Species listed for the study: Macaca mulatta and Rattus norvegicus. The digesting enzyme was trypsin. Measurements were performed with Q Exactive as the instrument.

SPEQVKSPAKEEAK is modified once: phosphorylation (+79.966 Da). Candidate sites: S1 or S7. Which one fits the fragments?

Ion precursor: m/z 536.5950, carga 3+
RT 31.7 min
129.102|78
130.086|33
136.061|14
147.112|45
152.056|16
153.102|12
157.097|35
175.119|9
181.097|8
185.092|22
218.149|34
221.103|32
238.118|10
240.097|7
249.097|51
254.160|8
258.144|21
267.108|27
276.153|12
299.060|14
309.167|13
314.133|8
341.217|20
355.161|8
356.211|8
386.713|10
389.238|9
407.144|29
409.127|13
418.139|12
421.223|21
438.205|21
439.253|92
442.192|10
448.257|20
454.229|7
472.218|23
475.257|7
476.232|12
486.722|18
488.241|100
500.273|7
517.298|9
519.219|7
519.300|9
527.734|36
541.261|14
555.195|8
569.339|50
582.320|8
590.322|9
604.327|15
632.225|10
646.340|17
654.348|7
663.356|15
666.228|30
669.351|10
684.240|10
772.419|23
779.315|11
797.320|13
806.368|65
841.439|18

Agreement with b_2 at 185.092, b_4 at 442.192 and b_5 at 541.261 is found for S7 but not for S1. Site = S7; peptide = SPEQVKS[Phospho]PAKEEAK.

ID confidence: 99%
Ions assigned: 147.112 y_1 | 218.149 y_2 | 476.232 y_4 | 604.327 y_5 | 772.419 y_7 | 386.713 y_7^2 | 185.092 b_2 | 314.133 b_3 | 442.192 b_4 | 541.261 b_5 | 669.351 b_6 | 129.102 y_1-18 | 130.086 y_1-17 | 841.439 y_8-98 | 421.223 y_8-98^2 | 663.356 y_12-98^2 | 157.097 a_2 | 355.161 int PEQ | 454.229 int PEQV | 582.320 int PEQVK